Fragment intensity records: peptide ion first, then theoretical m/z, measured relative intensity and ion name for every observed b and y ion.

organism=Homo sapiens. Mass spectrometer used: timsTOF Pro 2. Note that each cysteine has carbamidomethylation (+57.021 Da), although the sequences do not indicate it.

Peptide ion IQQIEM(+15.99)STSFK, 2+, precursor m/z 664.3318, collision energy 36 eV
370.208|100 [b3]
1086.514|85 [y9]
845.371|83 [y7]
958.455|73 [y8]
381.213|44 [y3]
1214.572|12 [y10]

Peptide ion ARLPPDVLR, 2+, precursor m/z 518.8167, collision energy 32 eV
288.203|100 [y2]
650.362|77 [b6]
809.488|69 [y7]
341.230|67 [b3]
387.271|65 [y3]
599.351|63 [y5]
749.430|62 [b7]
862.515|55 [b8]
696.404|49 [y6]
502.298|44 [y4]

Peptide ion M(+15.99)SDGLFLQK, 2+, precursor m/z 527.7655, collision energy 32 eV
705.429|100 [y6]
407.123|98 [b4]
535.324|92 [y4]
667.276|87 [b6]
388.255|85 [y3]
275.171|82 [y2]
520.207|80 [b5]
820.456|68 [y7]
350.102|63 [b3]
907.488|42 [y8]
648.408|34 [y5]

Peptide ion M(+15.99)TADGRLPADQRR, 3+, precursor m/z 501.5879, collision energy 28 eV
428.243|100 [y7^2]
534.805|82 [y9^2]
230.143|68 [y3^2]
664.822|65 [b12^2]
459.279|62 [y3]
331.220|59 [y2]
1044.478|50 [b10]
574.306|44 [y4]
592.318|44 [y10^2]
627.837|44 [y11^2]
929.451|10 [b9]

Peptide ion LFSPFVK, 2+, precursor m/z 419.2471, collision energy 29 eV
577.334|100 [y5]
724.403|89 [y6]
490.302|66 [y4]
393.250|50 [y3]
261.160|39 [b2]
592.313|37 [b5]
246.181|35 [y2]

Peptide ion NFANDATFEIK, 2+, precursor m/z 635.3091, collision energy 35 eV
1008.500|100 [y9]
389.239|54 [y3]
260.197|52 [y2]
637.356|47 [y5]
536.308|47 [y4]
937.463|42 [y8]
823.420|41 [y7]
708.393|39 [y6]
262.119|35 [b2]
1010.421|35 [b9]
333.156|32 [b3]
633.263|32 [b6]
1155.568|28 [y10]